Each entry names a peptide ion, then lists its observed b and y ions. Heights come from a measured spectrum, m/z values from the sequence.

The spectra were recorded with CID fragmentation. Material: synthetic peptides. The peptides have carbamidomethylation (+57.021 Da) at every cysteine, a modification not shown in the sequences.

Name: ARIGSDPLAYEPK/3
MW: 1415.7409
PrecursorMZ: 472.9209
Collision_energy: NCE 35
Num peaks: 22
244.166 40 y2
268.639 10 y4++
300.659 40 b6++
304.158 80 y5++
349.185 210 b7++
373.208 50 y3
398.251 10 b4
405.727 999 b8++
409.226 360 y7++
441.246 789 b9++
466.740 40 y8++
485.283 10 b5
522.777 80 b10++
536.271 629 y4
587.299 80 b11++
600.310 240 b6
607.309 959 y5
697.363 160 b7
720.393 60 y6
810.447 60 b8
817.445 20 y7
881.484 10 b9

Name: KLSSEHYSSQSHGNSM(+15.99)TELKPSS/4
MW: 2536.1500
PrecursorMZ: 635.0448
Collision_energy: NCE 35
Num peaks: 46
242.186 62 b2
290.135 562 y3
341.680 312 b6++
381.206 31 y7++
418.230 187 y4
454.723 31 y8++
457.881 94 b12+++
498.239 31 y9++
506.900 31 y14+++
510.243 62 b9++
514.903 187 b14+++
531.314 500 y5
545.293 125 b5
555.261 62 y10++
564.921 31 y16+++
583.772 62 y11++
592.925 312 b16+++
617.789 156 b11++
619.276 500 y17+++
652.301 94 y12++
660.356 312 y6
682.352 500 b6
686.318 125 b12++
695.817 94 y13++
707.316 156 b19+++
714.829 62 b13++
736.987 94 y20+++
750.015 94 b20+++
761.404 500 y7
771.850 187 b14++
811.376 187 b22+++
815.366 281 b15++
845.415 62 b7
846.878 999 y16++
888.884 312 b16++
908.439 94 y8
928.410 437 y17++
932.447 62 b8
939.408 156 b17++
995.471 219 y9
996.939 187 y18++
1003.929 343 b18++
1019.479 62 b9
1060.471 874 b19++
1061.461 437 y19++
1166.536 62 y11

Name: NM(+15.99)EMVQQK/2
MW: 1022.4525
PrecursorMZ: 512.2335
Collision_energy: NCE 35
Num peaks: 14
262.086 377 b2
275.171 133 y2
317.173 44 y5++
381.694 22 y6++
391.128 178 b3
403.230 333 y3
455.212 178 y7++
502.298 999 y4
522.169 67 b4
621.237 244 b5
633.339 377 y5
749.296 178 b6
762.381 977 y6
877.354 133 b7

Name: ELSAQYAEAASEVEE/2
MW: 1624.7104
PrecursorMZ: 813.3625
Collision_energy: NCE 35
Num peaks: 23
277.103 130 y2
330.166 30 b3
376.171 170 y3
401.203 20 b4
505.214 140 y4
529.262 140 b5
592.246 589 y5
663.283 370 y6
692.325 240 b6
734.320 789 y7
763.362 310 b7
863.363 310 y8
892.405 669 b8
934.400 290 y9
963.442 380 b9
1034.479 999 b10
1097.463 250 y10
1121.511 190 b11
1225.522 60 y11
1250.554 320 b12
1296.559 40 y12
1349.622 470 b13
1478.665 90 b14

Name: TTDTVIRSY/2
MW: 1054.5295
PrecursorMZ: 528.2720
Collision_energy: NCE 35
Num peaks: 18
182.081 60 y1
203.103 150 b2
269.113 180 y2
318.130 80 b3
394.219 20 b7++
419.177 130 b4
425.214 330 y3
427.224 20 y7++
437.735 60 b8++
477.748 20 y8++
518.246 200 b5
538.298 999 y4
631.330 110 b6
637.367 210 y5
738.414 160 y6
787.431 290 b7
853.441 519 y7
874.463 100 b8

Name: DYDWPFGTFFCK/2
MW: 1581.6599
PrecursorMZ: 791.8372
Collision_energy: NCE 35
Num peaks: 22
279.098 30 b2
307.143 20 y2
394.124 160 b3
454.212 30 y3
502.239 20 y8++
580.204 290 b4
595.279 90 y9++
601.280 40 y4
652.792 40 y10++
677.257 40 b5
702.328 60 y5
734.324 20 y11++
759.349 80 y6
824.325 30 b6
881.346 10 b7
906.418 30 y7
982.394 30 b8
1003.471 999 y8
1129.463 10 b9
1189.550 40 y9
1304.577 30 y10
1436.562 20 b11

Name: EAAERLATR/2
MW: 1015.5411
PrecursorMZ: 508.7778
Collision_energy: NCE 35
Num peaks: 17
175.119 120 y1
201.087 50 b2
272.124 10 b3
276.167 50 y2
308.698 310 y5++
347.204 130 y3
373.219 20 y6++
401.167 30 b4
408.738 40 y7++
444.257 999 y8++
460.288 200 y4
557.268 60 b5
616.389 10 y5
670.352 30 b6
741.389 50 b7
745.432 10 y6
842.437 130 b8

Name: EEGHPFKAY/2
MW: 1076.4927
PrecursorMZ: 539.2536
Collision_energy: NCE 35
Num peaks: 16
182.081 100 y1
253.118 140 y2
259.092 10 b2
381.213 140 y3
410.211 180 y7++
413.198 10 b7++
448.717 170 b8++
453.173 250 b4
474.732 90 y8++
528.282 20 y4
625.334 999 y5
697.294 50 b6
762.393 20 y6
819.415 60 y7
825.389 110 b7
896.426 40 b8

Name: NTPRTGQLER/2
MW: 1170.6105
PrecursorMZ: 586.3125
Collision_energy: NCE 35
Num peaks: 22
175.119 263 y1
216.098 53 b2
285.653 35 b5++
304.162 88 y2
313.151 18 b3
417.246 70 y3
430.241 53 y7++
434.735 18 b8++
469.252 158 b4
478.767 491 y8++
499.257 53 b9++
529.291 245 y9++
545.304 88 y4
570.299 140 b5
602.326 158 y5
627.321 70 b6
703.373 350 y6
755.379 88 b7
859.474 18 y7
868.464 228 b8
956.527 35 y8
997.506 999 b9